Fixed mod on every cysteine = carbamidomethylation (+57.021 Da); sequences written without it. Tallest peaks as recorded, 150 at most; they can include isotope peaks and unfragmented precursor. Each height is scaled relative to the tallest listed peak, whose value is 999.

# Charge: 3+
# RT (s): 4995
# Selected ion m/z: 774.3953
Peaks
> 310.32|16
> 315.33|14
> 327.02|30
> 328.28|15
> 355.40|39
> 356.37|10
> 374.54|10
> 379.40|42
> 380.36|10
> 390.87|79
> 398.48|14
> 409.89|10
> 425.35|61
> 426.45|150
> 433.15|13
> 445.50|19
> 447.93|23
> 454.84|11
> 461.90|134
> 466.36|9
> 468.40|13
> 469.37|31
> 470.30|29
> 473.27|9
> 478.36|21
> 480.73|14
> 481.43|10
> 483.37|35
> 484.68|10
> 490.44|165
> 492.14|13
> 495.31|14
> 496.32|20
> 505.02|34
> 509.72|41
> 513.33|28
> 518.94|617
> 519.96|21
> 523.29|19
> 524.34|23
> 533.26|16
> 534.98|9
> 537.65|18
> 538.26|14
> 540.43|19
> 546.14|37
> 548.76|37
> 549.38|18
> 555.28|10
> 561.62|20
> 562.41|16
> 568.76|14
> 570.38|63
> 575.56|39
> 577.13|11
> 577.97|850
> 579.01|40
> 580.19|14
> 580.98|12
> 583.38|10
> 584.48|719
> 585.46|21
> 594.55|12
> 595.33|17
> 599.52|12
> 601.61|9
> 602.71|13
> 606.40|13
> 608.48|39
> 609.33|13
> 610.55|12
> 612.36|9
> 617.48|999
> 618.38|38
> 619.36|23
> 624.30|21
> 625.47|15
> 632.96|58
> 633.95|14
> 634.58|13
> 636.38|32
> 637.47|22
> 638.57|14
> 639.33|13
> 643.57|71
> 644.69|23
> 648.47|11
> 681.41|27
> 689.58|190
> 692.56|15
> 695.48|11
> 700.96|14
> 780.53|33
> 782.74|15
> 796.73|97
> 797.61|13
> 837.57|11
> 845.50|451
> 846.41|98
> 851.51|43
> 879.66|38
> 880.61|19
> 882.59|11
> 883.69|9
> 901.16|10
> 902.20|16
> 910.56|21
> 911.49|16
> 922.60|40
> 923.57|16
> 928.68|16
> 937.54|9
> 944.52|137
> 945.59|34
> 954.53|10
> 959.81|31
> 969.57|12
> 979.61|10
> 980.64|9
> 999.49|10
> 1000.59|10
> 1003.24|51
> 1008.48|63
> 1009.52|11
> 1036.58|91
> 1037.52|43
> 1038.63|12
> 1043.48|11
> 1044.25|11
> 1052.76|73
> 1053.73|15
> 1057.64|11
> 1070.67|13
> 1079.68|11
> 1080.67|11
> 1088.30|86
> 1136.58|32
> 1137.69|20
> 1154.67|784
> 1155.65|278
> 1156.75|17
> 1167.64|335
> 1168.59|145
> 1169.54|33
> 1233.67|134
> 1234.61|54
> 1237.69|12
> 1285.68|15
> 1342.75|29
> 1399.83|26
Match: RGAAPAAGGAAAGGMPLVDPNDSVAK - 99%
PTMs: none
Share of listed intensity explained: 64%
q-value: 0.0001
From protein: High-potential iron-sulfur protein (Bd1802, Q6MM43)
Protein positions: 38-63
Organism: Bdellovibrio bacteriovorus
Residues the ladder does not order: R1-A6, A7-A10, P20-S23
Ion assignments: 845.50 -> y8, 944.52 -> y9, 1154.67 -> y11, 577.97 -> y11++, 1342.75 -> y13, 1399.83 -> y14, 524.34 -> b6, 780.53 -> b10, 390.87 -> b10++, 851.51 -> b11, 426.45 -> b11++, 922.60 -> b12, 461.90 -> b12++, 490.44 -> b13++, 1036.58 -> b14, 518.94 -> b14++, 1167.64 -> b15, 584.48 -> b15++, 632.96 -> b16++, 689.58 -> b17++, 796.73 -> b19++, 1003.24 -> b23++, 1052.76 -> b24++, 1088.30 -> b25++, 425.35 -> a5, 846.41 -> y8 isotope, 923.57 -> b12 isotope, 945.59 -> y9 isotope, 1037.52 -> b14 isotope, 1155.65 -> y11 isotope, 1168.59 -> b15 isotope

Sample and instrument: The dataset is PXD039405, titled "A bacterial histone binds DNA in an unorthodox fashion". Experimental condition: organism: Bdellovibrio bacteriovorus; material: cells; extract: sucrose gradient top fraction (soluble cytosolic proteins); method: LTQ Orbitrap Velos, CID, 120 min stepped gradient. Proteins were proteolysed with trypsin. Peptide fragmentation: CID. Fragment tolerance: 0.5 m/z.